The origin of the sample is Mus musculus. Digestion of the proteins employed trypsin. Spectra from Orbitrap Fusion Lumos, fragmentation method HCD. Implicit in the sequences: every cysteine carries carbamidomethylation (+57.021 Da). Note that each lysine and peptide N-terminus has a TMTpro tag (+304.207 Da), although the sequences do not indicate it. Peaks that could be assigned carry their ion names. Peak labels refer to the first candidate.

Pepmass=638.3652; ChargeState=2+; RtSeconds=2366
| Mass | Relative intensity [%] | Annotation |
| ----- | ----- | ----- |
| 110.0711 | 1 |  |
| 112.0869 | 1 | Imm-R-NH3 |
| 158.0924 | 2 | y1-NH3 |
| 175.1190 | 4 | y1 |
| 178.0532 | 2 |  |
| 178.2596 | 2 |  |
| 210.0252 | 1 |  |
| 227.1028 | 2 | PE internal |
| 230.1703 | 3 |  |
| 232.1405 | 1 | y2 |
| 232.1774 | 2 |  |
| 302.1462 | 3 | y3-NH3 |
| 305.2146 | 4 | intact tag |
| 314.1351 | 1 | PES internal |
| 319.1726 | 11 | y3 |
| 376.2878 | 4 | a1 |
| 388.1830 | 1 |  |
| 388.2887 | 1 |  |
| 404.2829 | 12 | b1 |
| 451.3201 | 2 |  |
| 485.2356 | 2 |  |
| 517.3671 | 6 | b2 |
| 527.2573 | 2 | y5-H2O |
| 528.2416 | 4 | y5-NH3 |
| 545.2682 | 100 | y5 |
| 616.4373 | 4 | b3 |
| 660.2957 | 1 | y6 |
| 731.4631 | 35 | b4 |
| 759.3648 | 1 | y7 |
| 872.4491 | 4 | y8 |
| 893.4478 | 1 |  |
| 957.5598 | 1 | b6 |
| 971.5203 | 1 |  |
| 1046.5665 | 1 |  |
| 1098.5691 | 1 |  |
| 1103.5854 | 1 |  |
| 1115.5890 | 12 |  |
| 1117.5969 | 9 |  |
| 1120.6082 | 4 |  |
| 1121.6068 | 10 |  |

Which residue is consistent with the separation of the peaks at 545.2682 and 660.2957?
The step is 115.0275; aspartate (D) has residue mass 115.0269 and matches it.

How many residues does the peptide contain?
The peptide has 9 residues.

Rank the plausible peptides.
VLVDPESGR - 99%

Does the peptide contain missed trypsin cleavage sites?
The peptide contains none.